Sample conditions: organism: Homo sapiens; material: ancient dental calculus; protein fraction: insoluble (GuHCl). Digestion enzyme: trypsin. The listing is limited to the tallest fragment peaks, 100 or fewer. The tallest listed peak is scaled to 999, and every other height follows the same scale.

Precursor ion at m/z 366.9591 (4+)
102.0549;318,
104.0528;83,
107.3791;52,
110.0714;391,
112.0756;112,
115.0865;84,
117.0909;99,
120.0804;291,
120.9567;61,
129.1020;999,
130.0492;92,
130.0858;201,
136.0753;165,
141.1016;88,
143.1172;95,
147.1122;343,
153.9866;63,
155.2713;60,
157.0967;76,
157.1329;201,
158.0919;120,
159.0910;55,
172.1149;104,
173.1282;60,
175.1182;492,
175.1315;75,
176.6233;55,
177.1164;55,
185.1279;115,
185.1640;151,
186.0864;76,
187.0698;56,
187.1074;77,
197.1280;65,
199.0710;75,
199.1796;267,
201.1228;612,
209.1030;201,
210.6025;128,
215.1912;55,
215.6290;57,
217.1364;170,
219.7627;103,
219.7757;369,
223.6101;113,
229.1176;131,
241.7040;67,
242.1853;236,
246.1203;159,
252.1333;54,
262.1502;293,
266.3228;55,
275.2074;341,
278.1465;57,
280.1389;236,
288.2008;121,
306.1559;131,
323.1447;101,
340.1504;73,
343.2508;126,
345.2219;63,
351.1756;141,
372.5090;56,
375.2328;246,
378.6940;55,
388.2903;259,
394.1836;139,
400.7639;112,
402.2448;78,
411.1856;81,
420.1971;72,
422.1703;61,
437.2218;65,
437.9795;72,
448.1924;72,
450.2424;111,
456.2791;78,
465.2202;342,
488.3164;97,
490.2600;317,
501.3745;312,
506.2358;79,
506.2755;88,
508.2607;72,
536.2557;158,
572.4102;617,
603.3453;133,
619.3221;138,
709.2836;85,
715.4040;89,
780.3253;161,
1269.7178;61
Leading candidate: AAHANAEDLALIKK - 0.99
Mods: none
Molecular formula: C64H109N19O20
Share of listed intensity explained: 40%
Bond coverage: 11 of 13
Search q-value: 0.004
Order taken from the database: A1-H3
Annotated peaks: y1 (147.1122), y2 (275.2074), y3 (388.2903), y4 (501.3745), y5 (572.4102), y6²⁺ (343.2508), y7²⁺ (400.7639), b3 (280.1389), b4 (351.1756), b5 (465.2202), b6 (536.2557), b8 (780.3253), y1-H2O (129.1020), y1-NH3 (130.0858), y8-H2O²⁺ (456.2791), b5-NH3 (448.1924), a2 (115.0865), a5 (437.2218), a6 (508.2607), internal HAN (323.1447), internal AHAN (394.1836), immonium E (102.0549), immonium H (110.0714)